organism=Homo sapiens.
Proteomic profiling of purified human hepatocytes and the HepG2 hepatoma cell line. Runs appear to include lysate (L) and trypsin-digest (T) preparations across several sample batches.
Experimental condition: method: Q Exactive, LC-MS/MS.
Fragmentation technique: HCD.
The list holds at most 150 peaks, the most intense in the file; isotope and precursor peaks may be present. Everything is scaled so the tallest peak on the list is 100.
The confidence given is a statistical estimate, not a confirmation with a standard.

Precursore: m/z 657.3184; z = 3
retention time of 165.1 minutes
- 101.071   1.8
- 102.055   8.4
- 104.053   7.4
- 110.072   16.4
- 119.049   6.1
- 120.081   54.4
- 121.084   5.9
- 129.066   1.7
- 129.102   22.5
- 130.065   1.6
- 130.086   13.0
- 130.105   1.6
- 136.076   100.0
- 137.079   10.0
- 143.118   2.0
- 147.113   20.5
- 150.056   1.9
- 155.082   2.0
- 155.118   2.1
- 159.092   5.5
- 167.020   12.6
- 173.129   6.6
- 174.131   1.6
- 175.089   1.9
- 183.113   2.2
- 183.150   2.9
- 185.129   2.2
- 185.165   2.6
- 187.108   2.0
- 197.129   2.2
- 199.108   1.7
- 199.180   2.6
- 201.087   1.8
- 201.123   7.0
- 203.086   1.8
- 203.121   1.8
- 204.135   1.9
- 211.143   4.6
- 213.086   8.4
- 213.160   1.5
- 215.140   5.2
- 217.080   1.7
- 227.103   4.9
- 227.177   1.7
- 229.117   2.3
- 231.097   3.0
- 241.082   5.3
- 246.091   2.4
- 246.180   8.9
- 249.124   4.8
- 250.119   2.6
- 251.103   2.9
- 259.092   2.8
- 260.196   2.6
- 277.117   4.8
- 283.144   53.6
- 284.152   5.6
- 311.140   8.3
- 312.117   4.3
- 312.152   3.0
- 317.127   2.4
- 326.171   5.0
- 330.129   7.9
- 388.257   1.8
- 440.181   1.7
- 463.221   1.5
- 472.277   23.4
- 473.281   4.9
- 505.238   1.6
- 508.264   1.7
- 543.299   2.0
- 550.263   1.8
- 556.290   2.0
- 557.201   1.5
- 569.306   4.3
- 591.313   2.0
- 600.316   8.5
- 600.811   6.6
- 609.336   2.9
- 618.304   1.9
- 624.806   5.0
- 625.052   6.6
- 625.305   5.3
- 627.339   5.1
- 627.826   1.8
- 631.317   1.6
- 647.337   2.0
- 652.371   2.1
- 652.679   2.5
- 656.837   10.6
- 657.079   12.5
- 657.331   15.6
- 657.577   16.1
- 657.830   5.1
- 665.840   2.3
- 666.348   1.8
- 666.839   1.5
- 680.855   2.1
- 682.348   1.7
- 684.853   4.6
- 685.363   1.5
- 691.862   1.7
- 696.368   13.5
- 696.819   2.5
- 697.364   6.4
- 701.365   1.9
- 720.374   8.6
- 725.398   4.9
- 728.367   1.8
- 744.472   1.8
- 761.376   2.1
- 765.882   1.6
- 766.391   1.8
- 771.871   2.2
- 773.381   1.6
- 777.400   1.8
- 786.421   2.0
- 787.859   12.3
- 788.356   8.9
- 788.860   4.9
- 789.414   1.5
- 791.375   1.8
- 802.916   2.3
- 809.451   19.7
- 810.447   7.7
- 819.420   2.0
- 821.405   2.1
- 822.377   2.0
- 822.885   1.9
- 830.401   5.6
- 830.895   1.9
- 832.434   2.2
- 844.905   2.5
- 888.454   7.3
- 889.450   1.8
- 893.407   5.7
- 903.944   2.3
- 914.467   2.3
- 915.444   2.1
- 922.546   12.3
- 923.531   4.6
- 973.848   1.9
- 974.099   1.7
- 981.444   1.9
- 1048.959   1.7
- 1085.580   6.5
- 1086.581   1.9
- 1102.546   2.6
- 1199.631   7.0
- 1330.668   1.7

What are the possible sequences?
YFEEAMNYLLSHPEVK (prob. 99%)

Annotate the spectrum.
immonium E: 102.055
immonium M: 104.053
immonium H: 110.072
immonium F: 120.081
immonium F isotope: 121.084
y1-H2O: 129.102
y1-NH3: 130.086
y1-H2O isotope: 130.105
immonium Y: 136.076
immonium Y isotope: 137.079
y1: 147.113
internal LS-CO: 173.129
internal LS-CO isotope: 174.131
internal AM-CO: 175.089
internal LS-H2O: 183.113
internal PE-CO: 199.108
internal LL-CO: 199.180
internal EA: 201.087
internal LS: 201.123
internal AM: 203.086
internal PE: 227.103
internal LL: 227.177
internal EV: 229.117
internal EE-CO: 231.097
internal EE-H2O: 241.082
internal MN: 246.091
y2: 246.180
internal FE-CO: 249.124
internal EE: 259.092
internal FE: 277.117
a2: 283.144
b2: 311.140
internal EEA-H2O: 312.117
internal AMN: 317.127
internal PEV: 326.171
internal EEA: 330.129
b3: 440.181
y4: 472.277
y4 isotope: 473.281
y9²⁺: 543.299
y10-H2O²⁺: 591.313
y10²⁺: 600.316
y5: 609.336
y11²⁺: 665.840
y6: 696.368
y12²⁺: 701.365
y13²⁺: 765.882
y7: 809.451
y14-H2O²⁺: 821.405
y14²⁺: 830.401
y15²⁺: 903.944
y8: 922.546
y9: 1085.580
y9 isotope: 1086.581
y10: 1199.631
y11: 1330.668